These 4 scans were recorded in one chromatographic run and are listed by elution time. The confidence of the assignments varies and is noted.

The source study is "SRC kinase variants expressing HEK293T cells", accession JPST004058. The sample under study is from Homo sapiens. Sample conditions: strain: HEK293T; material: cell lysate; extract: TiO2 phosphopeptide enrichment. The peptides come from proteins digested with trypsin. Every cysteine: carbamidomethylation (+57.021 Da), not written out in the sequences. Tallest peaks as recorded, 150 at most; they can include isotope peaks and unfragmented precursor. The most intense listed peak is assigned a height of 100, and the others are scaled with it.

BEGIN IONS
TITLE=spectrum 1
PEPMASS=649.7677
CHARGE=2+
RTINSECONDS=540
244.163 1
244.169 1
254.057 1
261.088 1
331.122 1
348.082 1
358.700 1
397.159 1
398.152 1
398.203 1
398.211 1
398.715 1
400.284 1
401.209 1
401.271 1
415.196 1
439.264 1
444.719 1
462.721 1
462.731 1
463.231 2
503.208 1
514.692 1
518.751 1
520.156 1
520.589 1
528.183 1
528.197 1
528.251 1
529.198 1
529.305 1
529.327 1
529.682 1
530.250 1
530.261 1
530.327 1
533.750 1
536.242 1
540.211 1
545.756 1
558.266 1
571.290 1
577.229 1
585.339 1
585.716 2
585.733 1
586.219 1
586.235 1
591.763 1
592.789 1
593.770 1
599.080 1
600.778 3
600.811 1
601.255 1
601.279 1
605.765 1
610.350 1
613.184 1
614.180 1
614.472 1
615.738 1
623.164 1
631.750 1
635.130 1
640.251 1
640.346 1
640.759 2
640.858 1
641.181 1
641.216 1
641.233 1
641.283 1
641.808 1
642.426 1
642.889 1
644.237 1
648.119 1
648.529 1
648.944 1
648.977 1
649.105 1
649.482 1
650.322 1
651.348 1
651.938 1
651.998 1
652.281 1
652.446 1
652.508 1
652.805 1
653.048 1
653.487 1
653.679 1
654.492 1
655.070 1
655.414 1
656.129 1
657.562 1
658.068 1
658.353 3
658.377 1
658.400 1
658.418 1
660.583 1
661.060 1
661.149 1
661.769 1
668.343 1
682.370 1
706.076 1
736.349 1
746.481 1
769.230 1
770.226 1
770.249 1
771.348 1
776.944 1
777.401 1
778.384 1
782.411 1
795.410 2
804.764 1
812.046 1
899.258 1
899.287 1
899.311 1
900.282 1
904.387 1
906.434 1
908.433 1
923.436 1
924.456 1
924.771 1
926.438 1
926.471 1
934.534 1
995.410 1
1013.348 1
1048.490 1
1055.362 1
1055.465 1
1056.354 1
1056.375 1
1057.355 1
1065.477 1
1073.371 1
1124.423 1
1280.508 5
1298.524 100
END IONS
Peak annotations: y2+ +PK (244.163), y4+ +ER (529.305), y5+ +E (658.353), y6+ +H (795.410), y6++ (398.211), y7+ +E (924.456), y7++ (462.731), y8++ +M (528.251), b4+ (641.181), b5+ +E (770.226), b6+ +E (899.258), b7+ +R (1055.362), b7++ (528.183), y5-H2O+ (640.346), y6-H2O+ (777.401), y6-NH3+ (778.384), y7-H2O+ (906.434), b4-H2O+ (623.164), a4+ (613.184), p-H3PO4++ (600.778), p-H2O++ (640.759), p+ (1298.524), p-H3PO4++ iso1 (601.279)
Ranked matches: {"Y(+79.97)MEHEERPK": "90%"}
Calculated monoisotopic mass: 1297.5162 Da | Error: +3.5 ppm | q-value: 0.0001 | Protein: Heat shock 70 kDa protein 4L (HSPA4L, O95757) | Position in protein: 692-700 | Order taken from the database: P8-K9

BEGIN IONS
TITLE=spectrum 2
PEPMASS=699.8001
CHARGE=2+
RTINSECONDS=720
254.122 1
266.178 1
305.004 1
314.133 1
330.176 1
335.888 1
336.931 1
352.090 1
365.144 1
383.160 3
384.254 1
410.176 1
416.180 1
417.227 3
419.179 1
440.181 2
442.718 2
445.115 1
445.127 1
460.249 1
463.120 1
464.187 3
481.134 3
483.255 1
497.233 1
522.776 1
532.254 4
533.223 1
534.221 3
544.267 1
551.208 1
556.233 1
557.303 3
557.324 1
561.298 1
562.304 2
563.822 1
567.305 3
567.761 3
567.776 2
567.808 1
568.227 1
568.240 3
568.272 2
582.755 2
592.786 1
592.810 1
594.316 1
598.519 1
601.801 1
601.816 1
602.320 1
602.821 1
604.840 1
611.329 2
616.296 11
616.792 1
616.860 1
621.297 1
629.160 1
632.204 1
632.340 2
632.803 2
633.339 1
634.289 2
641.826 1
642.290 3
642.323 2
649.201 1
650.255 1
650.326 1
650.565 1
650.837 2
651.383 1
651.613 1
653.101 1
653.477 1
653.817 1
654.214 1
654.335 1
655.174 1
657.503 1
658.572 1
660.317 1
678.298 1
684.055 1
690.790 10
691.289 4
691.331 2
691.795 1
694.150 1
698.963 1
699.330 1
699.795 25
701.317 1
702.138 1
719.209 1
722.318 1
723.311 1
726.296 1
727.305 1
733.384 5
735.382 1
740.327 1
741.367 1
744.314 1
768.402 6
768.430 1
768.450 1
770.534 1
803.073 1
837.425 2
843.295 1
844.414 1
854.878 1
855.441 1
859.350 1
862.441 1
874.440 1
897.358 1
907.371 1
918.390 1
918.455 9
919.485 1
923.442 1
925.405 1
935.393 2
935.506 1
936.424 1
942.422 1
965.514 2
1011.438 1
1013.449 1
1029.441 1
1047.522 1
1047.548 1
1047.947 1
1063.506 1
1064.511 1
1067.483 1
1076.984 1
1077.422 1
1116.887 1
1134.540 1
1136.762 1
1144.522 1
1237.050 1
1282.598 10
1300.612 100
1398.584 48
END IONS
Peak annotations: y4+ (460.249), y5+ +T (561.298), y6+ +A (632.340), y7+ +T (733.384), y9+ +GQ (918.455), y10+ +E (1047.522), y11+ +S (1134.540), y11++ (567.776), y12++ +P (616.296), b3+ +S(+79.97)PS (352.090), b4+ +E (481.134), y5-NH3+ (544.267), y8-NH3+ (844.414), b4-H3PO4+ (383.160), b4-H2O+ (463.120), b5-H3PO4+ (440.181), b6-H3PO4+ (568.240), b8-H3PO4+ (740.327), b10-H3PO4+ (942.422), b11-H3PO4+ (1029.441), p-H2O++ (690.790), p++ (699.795), p+ (1398.584), y6+ iso1 (633.339), p-H2O++ iso1 (691.289), p-H2O++ iso2 (691.795)
Ranked matches: {"S(+79.97)PSEGQTATTSPR": "99%"}
Calculated monoisotopic mass: 1397.5824 Da | Error: +2.3 ppm | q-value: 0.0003 | Protein: Adenomatous polyposis coli protein (APC, P25054) | Position in protein: 2260-2272 | Order taken from the database: G5-Q6, T10-R13

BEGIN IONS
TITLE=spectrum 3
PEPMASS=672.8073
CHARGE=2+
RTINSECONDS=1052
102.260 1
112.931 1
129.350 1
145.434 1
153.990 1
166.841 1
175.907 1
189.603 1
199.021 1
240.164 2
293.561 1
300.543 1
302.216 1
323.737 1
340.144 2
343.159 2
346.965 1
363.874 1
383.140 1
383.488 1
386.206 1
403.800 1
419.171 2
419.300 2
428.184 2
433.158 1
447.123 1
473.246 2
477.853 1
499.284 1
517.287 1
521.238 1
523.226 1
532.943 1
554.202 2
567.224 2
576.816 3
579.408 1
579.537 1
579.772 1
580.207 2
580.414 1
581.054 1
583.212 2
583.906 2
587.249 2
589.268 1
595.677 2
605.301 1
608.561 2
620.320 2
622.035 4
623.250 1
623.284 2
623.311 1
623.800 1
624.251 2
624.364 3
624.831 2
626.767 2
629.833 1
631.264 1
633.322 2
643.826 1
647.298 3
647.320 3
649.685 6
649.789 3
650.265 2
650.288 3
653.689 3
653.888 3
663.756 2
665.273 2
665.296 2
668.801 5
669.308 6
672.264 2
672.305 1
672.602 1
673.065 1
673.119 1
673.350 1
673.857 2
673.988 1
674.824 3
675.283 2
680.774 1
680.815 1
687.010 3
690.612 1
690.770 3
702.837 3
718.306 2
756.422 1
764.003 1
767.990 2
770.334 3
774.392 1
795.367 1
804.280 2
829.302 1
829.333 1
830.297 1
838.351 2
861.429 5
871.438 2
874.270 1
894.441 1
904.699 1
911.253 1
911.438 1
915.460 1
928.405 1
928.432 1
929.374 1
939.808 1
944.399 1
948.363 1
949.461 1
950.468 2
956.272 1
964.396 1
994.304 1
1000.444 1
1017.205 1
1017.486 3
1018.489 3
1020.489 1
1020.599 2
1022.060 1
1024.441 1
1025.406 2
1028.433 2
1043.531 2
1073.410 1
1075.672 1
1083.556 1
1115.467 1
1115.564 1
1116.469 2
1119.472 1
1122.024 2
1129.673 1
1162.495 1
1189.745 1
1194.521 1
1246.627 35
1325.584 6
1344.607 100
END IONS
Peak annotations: y7+ (861.429), y8+ +S(+79.97) (1028.433), y9+ +S (1115.467), b7+ (829.302), y4-NH3+ (499.284), y9-H3PO4+ (1017.486), b4-H3PO4+ (386.206), p+ (1344.607), y9-H3PO4+ iso1 (1018.489)
Ranked matches: {"TKSS(+79.97)SEEVLER": "75%", "TKS(+79.97)SSEEVLER": "10%", "something unlisted": "15%"}
The peaks do not settle the modification site.
Protein: Sodium/hydrogen exchanger 7 (SLC9A7, Q96T83) | Position in protein: 691-701

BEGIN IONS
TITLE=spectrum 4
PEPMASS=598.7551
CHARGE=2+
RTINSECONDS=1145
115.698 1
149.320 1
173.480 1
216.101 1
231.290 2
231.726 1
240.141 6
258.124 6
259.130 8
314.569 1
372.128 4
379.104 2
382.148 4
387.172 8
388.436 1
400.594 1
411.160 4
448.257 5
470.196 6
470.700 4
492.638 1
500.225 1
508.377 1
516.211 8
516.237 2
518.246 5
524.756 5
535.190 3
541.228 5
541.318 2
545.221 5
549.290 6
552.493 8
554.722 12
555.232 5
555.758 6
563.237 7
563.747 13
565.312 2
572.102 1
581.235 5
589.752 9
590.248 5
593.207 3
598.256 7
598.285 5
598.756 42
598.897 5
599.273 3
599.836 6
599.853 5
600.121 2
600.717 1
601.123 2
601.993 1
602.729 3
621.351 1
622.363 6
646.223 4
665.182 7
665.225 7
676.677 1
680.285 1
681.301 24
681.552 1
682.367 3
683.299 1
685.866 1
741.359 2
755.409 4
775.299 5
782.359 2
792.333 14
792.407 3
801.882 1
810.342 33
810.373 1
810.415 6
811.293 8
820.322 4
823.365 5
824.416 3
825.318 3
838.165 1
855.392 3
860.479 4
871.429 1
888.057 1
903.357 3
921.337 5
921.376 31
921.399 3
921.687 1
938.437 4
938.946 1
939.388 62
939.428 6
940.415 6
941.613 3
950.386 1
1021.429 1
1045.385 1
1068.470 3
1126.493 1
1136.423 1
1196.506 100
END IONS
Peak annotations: y4+ (681.301), y5+ +E (810.342), y6+ +E (939.388), y6++ (470.196), y7++ +W (563.237), b2+ +AW (258.124), b3+ +E (387.172), b4+ +E (516.211), y3-H2O+ (500.225), y5-H2O+ (792.333), y6-H2O+ (921.376), y7-NH3++ (554.722), p-H2O++ (589.752), p++ (598.756), p+ (1196.506), internal-EEYY(+79.97) (665.182), y6++ iso1 (470.700)
Ranked matches: {"AWEEYY(+79.97)KK": "98%"}
Calculated monoisotopic mass: 1195.4951 Da | Error: +0.5 ppm | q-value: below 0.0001 | Order taken from the database: Y5-K8